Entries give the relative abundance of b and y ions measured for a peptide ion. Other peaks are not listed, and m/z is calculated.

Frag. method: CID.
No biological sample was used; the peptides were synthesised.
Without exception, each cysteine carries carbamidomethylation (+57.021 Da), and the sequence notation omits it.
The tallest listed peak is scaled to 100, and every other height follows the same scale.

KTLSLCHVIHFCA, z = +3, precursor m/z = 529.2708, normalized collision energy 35
(1243.571,1) y10
(1189.651,1) b10
(1156.539,1) y9
(1052.592,2) b9
(1043.455,1) y8
(939.508,1) b8
(883.424,4) y7
(840.440,5) b7
(748.879,5) b12++
(746.365,10) y6
(729.355,100) y12++
(703.381,4) b6
(678.831,31) y11++
(668.863,30) b11++
(647.297,18) y5
(622.289,11) y10++
(595.329,36) b10++
(578.773,3) y9++
(543.350,3) b5
(534.213,4) y4
(522.231,1) y8++
(470.258,14) b8++
(442.216,5) y7++
(430.266,1) b4
(420.723,7) b7++
(397.154,15) y3
(373.686,1) y6++
(352.194,1) b6++
(343.234,1) b3
(324.152,1) y5++
(272.179,1) b5++
(250.086,10) y2
(230.150,1) b2
(172.121,1) b3++

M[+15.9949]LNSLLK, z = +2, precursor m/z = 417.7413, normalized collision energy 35
(688.370,24) b6
(687.440,19) y6
(575.286,40) b5
(574.356,100) y5
(462.202,3) b4
(460.313,19) y4
(375.170,15) b3
(373.281,9) y3
(344.224,2) y6++
(261.127,33) b2
(260.197,24) y2
(147.113,27) y1

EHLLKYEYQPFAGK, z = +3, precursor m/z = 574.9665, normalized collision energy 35
(1230.615,1) y10
(1204.600,1) b9
(1102.520,5) y9
(1076.541,1) b8
(939.457,5) y8
(913.478,6) b7
(810.414,20) y7
(797.425,1) y13++
(788.893,2) b13++
(784.435,1) b6
(760.383,3) b12++
(728.895,100) y12++
(672.353,57) y11++
(651.330,1) b10++
(647.351,12) y6
(621.372,2) b5
(615.811,47) y10++
(602.803,6) b9++
(551.764,9) y9++
(538.774,18) b8++
(519.293,98) y5
(493.277,3) b4
(457.243,2) b7++
(422.240,3) y4
(405.711,8) y7++
(380.193,7) b3
(324.179,2) y6++
(311.190,1) b5++
(275.171,5) y3
(267.109,9) b2
(260.150,9) y5++
(247.142,1) b4++
(211.624,1) y4++
(204.134,5) y2

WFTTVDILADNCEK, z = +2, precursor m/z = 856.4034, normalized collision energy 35
(1565.694,5) b13
(1525.720,1) y13
(1436.651,1) b12
(1378.652,35) y12
(1277.604,17) y11
(1276.621,3) b11
(1176.557,19) y10
(1162.578,9) b10
(1077.488,100) y9
(1047.551,10) b9
(976.514,14) b8
(962.461,22) y8
(863.430,3) b7
(849.377,46) y7
(763.364,4) y13++
(750.346,11) b6
(736.293,80) y6
(689.830,3) y12++
(665.256,41) y5
(635.319,9) b5
(550.229,18) y4
(539.248,1) y9++
(536.250,3) b4
(436.186,8) y3
(435.203,7) b3
(425.192,1) y7++
(334.155,7) b2
(276.155,1) y2

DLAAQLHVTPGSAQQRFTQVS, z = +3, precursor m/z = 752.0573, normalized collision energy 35
(1517.771,1) b15
(1389.712,1) b14
(1305.655,1) y12
(1261.654,1) b13
(1208.602,1) y11
(1190.616,1) b12
(1151.580,1) y10
(1103.584,1) b11
(1075.061,4) b20++
(1064.548,1) y9
(1046.563,1) b10
(1025.527,100) b19++
(1013.527,4) y19++
(993.511,1) y8
(978.008,2) y18++
(961.498,19) b18++
(949.510,9) b9
(942.490,1) y17++
(910.974,17) b17++
(878.460,1) y16++
(865.453,1) y7
(848.462,1) b8
(837.440,8) b16++
(821.918,1) y15++
(759.389,1) b15++
(737.394,3) y6
(703.855,1) y13++
(695.360,4) b14++
(653.331,6) y12++
(631.330,3) b13++
(612.335,1) b6
(595.812,1) b12++
(581.293,1) y5
(576.294,1) y10++
(552.296,1) b11++
(523.785,1) b10++
(499.251,1) b5
(497.259,1) y8++
(475.259,1) b9++
(434.225,1) y4
(433.230,1) y7++
(371.193,1) b4
(369.201,1) y6++
(333.177,1) y3
(300.155,1) b3
(229.118,1) b2

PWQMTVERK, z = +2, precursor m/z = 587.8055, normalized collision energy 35
(1077.551,7) y8
(1028.498,6) b8
(891.472,100) y7
(872.397,10) b7
(763.413,72) y6
(743.354,2) b6
(644.286,4) b5
(632.373,34) y5
(543.238,10) b4
(539.279,33) y8++
(531.325,18) y4
(514.753,18) b8++
(446.239,3) y7++
(432.257,11) y3
(412.198,38) b3
(382.210,1) y6++
(303.214,18) y2
(284.139,47) b2
(266.166,1) y4++

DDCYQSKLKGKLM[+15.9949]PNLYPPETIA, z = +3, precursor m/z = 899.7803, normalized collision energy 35
(1680.808,1) b14
(1583.756,1) b13
(1559.814,1) y14
(1502.792,1) y13
(1436.720,1) b12
(1374.697,1) y12
(1323.636,1) b11
(1304.643,1) b22++
(1291.653,1) y22++
(1261.613,1) y11
(1248.101,25) b21++
(1234.140,1) y21++
(1197.577,15) b20++
(1195.541,1) b10
(1154.125,1) y20++
(1138.520,2) b9
(1133.056,2) b19++
(1114.578,3) y10
(1084.529,8) b18++
(1072.593,1) y19++
(1036.003,100) b17++
(1017.525,1) y9
(1010.425,3) b8
(1008.564,1) y18++
(965.048,1) y17++
(954.471,8) b16++
(903.482,1) y8
(901.000,1) y16++
(844.458,1) y15++
(792.381,10) b13++
(790.398,3) y7
(780.411,1) y14++
(769.246,2) b6
(718.864,1) b12++
(682.214,4) b5
(662.322,1) b11++
(627.335,31) y6
(554.155,1) b4
(530.282,1) y5
(433.229,1) y4
(391.092,2) b3
(304.187,1) y3